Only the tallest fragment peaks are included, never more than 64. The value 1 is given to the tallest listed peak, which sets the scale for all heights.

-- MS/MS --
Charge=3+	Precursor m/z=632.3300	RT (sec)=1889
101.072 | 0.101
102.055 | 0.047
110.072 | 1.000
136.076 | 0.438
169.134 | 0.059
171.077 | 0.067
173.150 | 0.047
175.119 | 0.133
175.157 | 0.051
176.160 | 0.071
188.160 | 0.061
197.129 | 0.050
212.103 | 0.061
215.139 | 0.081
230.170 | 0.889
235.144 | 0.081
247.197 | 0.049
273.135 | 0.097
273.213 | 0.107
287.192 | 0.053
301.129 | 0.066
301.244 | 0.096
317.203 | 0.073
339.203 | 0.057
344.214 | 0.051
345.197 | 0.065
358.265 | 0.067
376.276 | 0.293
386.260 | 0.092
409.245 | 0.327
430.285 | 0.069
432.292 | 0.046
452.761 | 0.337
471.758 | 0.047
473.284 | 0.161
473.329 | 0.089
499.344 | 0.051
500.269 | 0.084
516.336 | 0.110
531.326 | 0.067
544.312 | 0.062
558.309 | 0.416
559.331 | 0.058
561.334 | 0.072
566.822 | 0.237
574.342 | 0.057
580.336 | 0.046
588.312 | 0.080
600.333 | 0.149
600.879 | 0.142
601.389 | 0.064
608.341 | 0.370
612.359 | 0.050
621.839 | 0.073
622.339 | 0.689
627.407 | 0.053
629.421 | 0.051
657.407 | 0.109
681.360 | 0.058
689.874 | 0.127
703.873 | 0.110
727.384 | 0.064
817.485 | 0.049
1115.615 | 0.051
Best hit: (+229.16)-DK(+229.16)DSPNQYHYVA
ID confidence: fairly high
Mods: a TMT 6/10/11-plex tag on the N-terminus and a TMT 6/10/11-plex tag on K2; Mass error: +2.9 ppm; Bond coverage: 6 of 11; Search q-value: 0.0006; Measured neutral mass: 1893.968 Da
Fragment assignments: 110.07 imm H, 230.17 whole tag, 622.34 b7²⁺, 136.08 imm Y, 558.31 b6²⁺, 452.76 b4²⁺, 409.25 b3²⁺, 703.87 b8²⁺, 101.07 imm Q, 317.20 a1, 345.20 b1, 1115.62 b6, 817.49 b3

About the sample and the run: Sample source (organism): Mus musculus. Conditions of this sample: material: skeletal muscle. Enzymatic digestion was performed using trypsin. Mass spectrometer: Q Exactive HF.